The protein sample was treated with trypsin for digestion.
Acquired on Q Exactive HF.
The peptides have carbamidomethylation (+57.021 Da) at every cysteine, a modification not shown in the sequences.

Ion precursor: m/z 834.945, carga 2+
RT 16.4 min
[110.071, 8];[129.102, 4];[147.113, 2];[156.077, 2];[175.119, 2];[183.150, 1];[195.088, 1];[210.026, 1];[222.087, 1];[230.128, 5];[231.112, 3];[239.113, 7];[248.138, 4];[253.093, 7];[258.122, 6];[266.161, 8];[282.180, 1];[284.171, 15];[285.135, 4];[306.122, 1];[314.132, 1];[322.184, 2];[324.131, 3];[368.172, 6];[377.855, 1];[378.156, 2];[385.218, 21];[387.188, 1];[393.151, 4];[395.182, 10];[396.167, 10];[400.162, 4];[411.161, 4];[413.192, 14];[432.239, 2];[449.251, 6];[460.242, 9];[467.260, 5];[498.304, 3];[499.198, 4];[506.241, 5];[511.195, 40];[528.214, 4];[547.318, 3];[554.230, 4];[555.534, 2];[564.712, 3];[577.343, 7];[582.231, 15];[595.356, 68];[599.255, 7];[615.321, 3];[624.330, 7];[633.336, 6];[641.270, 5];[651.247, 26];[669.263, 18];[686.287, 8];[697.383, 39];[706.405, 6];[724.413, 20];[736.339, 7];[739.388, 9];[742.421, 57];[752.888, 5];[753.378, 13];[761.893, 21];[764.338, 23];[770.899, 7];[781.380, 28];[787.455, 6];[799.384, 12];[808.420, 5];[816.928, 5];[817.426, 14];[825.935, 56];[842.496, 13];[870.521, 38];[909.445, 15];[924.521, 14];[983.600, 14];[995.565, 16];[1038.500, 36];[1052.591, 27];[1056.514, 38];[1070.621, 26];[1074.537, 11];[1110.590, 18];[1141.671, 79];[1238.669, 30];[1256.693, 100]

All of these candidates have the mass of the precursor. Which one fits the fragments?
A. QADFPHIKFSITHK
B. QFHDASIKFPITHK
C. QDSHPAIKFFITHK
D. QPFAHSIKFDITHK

B, peptide QFHDASIKFPITHK. Counting the matched b and y ions gives 5 for A, 18 for B, 5 for C and 5 for D.

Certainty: near certain, 99%
Labelled peaks:
147.113: y1
284.171: y2
385.218: y3
498.304: y4
595.356: y5
742.421: y6
870.521: y7
983.600: y8
1070.621: y9
1141.671: y10
1256.693: y11
697.383: y12^2
413.192: b3
528.214: b4
599.255: b5
686.287: b6
1074.537: b9
761.893: b13^2
129.102: y1-18
266.161: y2-18
577.343: y5-18
724.413: y6-18
258.122: b2-18
395.182: b3-18
396.167: b3-17
511.195: b4-17
582.231: b5-17
669.263: b6-17
909.445: b8-18
1056.514: b9-18
752.888: b13-18^2
753.378: b13-17^2
248.138: a2
825.935: precursor-18^2
239.113: internal TH
253.093: internal HD
285.135: internal FH
324.131: internal HDA
387.188: internal DASI
400.162: internal FHD
411.161: internal HDAS
449.251: internal PITH
110.071: immonium H